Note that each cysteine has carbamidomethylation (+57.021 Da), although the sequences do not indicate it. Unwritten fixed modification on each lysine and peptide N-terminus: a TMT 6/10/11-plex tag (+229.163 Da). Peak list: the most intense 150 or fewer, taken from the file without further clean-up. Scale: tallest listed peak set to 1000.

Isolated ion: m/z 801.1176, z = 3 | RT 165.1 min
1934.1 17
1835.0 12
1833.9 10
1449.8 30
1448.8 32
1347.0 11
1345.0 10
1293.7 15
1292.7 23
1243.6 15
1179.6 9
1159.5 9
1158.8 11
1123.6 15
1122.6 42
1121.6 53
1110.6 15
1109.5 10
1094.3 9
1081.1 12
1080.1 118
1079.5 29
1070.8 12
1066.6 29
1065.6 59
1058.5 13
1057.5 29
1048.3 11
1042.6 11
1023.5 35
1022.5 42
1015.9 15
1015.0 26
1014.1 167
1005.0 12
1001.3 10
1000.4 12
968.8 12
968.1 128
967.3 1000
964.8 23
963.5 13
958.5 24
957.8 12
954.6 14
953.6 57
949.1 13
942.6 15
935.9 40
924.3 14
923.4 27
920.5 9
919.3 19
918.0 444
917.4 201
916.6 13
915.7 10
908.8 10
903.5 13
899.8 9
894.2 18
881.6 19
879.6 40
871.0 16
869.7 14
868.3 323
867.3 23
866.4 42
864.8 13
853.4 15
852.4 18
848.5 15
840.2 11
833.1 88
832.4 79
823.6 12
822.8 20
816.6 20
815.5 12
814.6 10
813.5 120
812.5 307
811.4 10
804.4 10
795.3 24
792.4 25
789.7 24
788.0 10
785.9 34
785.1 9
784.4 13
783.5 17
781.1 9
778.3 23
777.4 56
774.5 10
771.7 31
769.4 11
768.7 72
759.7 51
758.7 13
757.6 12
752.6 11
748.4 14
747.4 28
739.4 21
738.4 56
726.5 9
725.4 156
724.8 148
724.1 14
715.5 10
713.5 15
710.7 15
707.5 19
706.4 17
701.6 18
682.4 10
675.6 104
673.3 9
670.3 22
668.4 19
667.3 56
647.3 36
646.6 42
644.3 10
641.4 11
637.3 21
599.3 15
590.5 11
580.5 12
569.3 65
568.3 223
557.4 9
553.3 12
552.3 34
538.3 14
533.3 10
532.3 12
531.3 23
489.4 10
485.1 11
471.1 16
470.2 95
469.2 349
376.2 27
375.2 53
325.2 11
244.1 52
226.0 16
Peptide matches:
1. AGAGLGGVPGVGGLGVSAGAVVPQPGA (prob. 99%)
PTMs: only the fixed ones | Matched intensity: 55% | Backbone bonds with an ion: 11 of 26 | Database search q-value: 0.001 | Protein: Elastin (ELN, P15502) | Species: Homo sapiens | Specificity: one end was not made by the enzyme
Explained peaks: y3 (244.1); y5 (469.2); y5 iso1 (470.2); y6 (568.3); y6 iso1 (569.3); y7 (667.3); y7 iso1 (668.4); b15^2 (675.6); b16^2 (725.4); y8 (738.4); y8 iso1 (739.4); y9-H2O (777.4); y9-H2O iso1 (778.3); b8 (812.5); b8 iso1 (813.5); b19^2 (832.4); y10 (866.4); y10 iso1 (867.3); b20^2 (868.3); b21^2 (917.4); y11 (953.6); y11 iso1 (954.6); b22^2 (967.3); b11 (1065.6); b11 iso1 (1066.6); b24^2 (1080.1); b14 (1292.7); b14 iso1 (1293.7); b16 (1448.8); b16 iso1 (1449.8)

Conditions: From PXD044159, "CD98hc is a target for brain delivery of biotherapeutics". The analysed material came from Homo sapiens. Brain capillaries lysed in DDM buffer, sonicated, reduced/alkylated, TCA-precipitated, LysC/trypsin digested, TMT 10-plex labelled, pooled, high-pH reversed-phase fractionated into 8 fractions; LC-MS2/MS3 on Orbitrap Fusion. The digesting enzyme was trypsin. Mass spectrometer: Orbitrap Fusion. Fragmentation method: CID. Fragment tolerance: 0.5 m/z.